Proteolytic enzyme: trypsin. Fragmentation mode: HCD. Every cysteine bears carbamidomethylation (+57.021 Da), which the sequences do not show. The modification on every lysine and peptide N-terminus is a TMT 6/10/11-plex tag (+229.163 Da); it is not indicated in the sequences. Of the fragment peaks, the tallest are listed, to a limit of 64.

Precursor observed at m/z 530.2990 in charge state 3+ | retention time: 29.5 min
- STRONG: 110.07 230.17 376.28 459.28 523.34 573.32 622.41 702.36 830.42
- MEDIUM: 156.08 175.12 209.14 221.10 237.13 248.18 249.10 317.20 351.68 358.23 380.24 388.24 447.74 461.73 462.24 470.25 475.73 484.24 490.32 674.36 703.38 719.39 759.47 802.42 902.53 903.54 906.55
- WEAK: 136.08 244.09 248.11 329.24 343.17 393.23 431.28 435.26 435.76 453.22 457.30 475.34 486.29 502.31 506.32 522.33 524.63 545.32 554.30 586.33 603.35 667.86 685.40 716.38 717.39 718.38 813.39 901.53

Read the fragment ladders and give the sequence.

A precursor at m/z 530.2990 with charge 3+ means a neutral mass of 1587.875 Da.

y series, read from the C-terminus, beginning at water plus a proton (19.018):
y1 376.28: +357.26 = K(+229.16)
y2 523.34: +147.06 = F
y3 622.41: +99.07 = V
y4 759.47: +137.06 = H
Remainder from the last y ion to MH+: 829.41 = a gap of unknown composition

b ladder, starting at 1.007 for a proton, read from the N-terminus:
b1 317.20: +316.19 = S with the terminal +229.16
b2 388.24: +71.04 = A
b3 459.28: +71.04 = A
b4 573.32: +114.04 = N
b5 702.36: +129.04 = E
b6 830.42: +128.06 = Q

Peptide match SAANEQHVFK; calc. mass 1587.877 Da.

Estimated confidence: very strong
Interpreted peaks: 110.07 = Imm-H; 209.14 = HV-CO internal; 230.17 = cleaved tag; 237.13 = HV internal; 244.09 = NE internal; 317.20 = b1; 376.28 = y1; 380.24 = y4++; 388.24 = b2; 431.28 = a3; 459.28 = b3; 475.73 = b7-NH3++; 484.24 = b7++; 506.32 = y2-NH3; 523.34 = y2; 524.63 = prec-NH3+++; 545.32 = a4; 573.32 = b4; 622.41 = y3; 674.36 = a5; 702.36 = b5; 759.47 = y4; 802.42 = a6; 813.39 = b6-NH3; 830.42 = b6